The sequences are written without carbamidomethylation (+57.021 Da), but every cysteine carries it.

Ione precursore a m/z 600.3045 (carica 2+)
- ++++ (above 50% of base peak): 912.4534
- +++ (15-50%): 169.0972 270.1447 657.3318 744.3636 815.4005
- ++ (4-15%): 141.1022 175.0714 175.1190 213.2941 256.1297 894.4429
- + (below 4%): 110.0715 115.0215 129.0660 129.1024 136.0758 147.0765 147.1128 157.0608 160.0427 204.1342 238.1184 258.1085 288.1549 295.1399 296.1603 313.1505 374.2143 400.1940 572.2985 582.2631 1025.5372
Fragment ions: {"PA-CO internal": 141.1022, "a2+": 147.0765, "b2-H2O+": 157.0608, "PA internal": 169.0972, "b2+": 175.0714, "y1+": 175.1190, "PAS-H2O internal": 238.1184, "PAS internal": 256.1297, "b3-H2O+": 270.1447, "b3+": 288.1549, "PASG internal": 313.1505, "y3+": 374.2143, "y6+": 657.3318, "y7+": 744.3636, "y8+": 815.4005, "y9-H2O+": 894.4429, "y9+": 912.4534, "y10+": 1025.5372}
Candidates, best first:
- SSLPASGPEAQR, almost certain, 99%
Modifications: none; Bond coverage: 7 of 11; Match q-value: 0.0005; Measured neutral mass: 1198.594 Da; Order not fixed by the main ion series: G7-E9, A10-Q11

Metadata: The sample originates from Nicotiana benthamiana. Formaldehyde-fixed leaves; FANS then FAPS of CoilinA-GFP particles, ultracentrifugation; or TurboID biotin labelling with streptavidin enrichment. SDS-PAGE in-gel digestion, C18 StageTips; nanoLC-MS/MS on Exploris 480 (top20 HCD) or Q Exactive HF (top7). Experimental condition: material: leaf; extract: streptavidin-enriched biotinylated proteins; treatment: biotin labelling; method: Q Exactive HF, top7; pooled peak list. Digestion was done with trypsin. Fragments with a clear isotope pattern were recalculated as singly charged ions.